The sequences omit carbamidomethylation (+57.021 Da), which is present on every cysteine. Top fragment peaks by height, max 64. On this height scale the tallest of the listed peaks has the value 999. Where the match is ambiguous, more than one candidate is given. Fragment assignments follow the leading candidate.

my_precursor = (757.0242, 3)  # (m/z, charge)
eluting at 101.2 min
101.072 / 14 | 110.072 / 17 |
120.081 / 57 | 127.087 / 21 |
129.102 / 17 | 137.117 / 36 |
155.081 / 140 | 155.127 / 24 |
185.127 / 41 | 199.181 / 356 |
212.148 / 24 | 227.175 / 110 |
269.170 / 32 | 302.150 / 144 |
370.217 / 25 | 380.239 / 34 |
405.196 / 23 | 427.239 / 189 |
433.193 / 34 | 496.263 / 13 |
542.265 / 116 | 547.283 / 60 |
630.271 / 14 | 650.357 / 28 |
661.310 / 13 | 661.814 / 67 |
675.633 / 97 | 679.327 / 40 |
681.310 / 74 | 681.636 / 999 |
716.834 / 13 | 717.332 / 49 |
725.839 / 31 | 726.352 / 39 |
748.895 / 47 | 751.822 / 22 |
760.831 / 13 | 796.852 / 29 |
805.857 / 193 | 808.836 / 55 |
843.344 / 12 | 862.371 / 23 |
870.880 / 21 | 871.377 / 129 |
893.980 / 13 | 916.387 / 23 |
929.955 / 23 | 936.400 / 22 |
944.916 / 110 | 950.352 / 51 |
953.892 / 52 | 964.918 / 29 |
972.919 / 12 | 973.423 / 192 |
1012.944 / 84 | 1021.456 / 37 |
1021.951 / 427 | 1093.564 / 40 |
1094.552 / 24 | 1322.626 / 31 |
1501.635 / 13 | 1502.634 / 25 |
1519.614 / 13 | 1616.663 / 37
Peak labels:
y13	1322.626
y13^2	661.814
y14^2	725.839
y15^2	805.857
y16^2	871.377
y17^2	944.916
y18^2	973.423
y19^2	1021.951
y19^3	681.636
b2	227.175
y1-H2O	129.102
y14-H2O^2	716.834
y14-NH3^2	717.332
y15-H2O^2	796.852
y16-H2O^2	862.371
y17-NH3^2	936.400
y18-NH3^2	964.918
y19-H2O^2	1012.944
a2	199.181
internal PGFM	433.193
imm. Q	101.072
imm. F	120.081
First choice: IIPGFMCQGGDFTRPN[Deamidated]GTGDK, highly likely, 90%
Chemical formula: C97H149N27O32S2
Share of listed intensity explained: 63%
Backbone bonds with an ion: 7 of 20
Order not fixed by the main ion series: G9-K21

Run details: The sample comes from Homo sapiens. Sample details: material: FFPE prostate tissue; extract: whole cell protein extract; method: super-SILAC spike-in, SAX fractionation, Q Exactive. Protease for the digest: trypsin. The method of fragmentation was HCD.